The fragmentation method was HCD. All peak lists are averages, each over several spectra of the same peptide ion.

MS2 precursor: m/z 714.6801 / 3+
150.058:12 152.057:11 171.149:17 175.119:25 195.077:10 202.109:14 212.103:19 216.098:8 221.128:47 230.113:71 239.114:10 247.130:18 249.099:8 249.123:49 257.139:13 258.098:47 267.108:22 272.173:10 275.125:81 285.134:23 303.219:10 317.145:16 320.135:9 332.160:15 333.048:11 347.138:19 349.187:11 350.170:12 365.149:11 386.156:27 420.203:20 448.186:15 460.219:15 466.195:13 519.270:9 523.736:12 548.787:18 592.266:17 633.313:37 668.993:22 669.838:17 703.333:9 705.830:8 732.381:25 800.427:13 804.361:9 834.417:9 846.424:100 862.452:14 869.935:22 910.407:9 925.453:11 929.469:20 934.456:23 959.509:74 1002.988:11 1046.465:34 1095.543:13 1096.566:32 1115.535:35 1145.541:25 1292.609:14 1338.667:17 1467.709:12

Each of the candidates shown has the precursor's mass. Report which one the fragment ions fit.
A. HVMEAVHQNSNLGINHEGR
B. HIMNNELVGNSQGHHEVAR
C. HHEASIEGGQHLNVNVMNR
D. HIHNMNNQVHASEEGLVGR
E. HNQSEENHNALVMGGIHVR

Answer C: HHEASIEGGQHLNVNVMNR.

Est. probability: 99%
Matched peaks: {"175.119": "y1", "239.114": "HE-CO internal", "247.130": "a2", "249.099": "HE-H2O internal", "267.108": "HE internal", "275.125": "b2", "386.156": "b3-H2O", "420.203": "y3", "519.270": "y4", "523.736": "b10++", "548.787": "y9++", "592.266": "b11++", "633.313": "y5", "668.993": "y18+++", "669.838": "y12++", "705.830": "b13++", "732.381": "y6", "804.361": "b7", "834.417": "y15++", "846.424": "y7", "869.935": "y16++", "925.453": "y17-H2O++", "934.456": "y17++", "959.509": "y8", "1002.988": "y18++", "1046.465": "b10", "1096.566": "y9", "1338.667": "y12", "1467.709": "y13"}